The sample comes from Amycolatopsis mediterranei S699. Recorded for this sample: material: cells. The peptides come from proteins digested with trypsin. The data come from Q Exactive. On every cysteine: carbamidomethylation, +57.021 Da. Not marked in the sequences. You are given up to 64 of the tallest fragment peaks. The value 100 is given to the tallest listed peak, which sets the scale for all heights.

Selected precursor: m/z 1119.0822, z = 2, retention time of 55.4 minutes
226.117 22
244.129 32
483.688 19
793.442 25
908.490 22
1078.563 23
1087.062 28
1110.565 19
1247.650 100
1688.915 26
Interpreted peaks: 793.442 -> y7, 908.490 -> y8, 1247.650 -> y11, 1110.565 -> precursor-NH3++, 244.129 -> int. DK
Peptide matches: {"ELDKPFLM[Oxidation]PIEDVFTITGR": "60%", "anything else": "40%"}
Precursor neutral mass: 2236.150 Da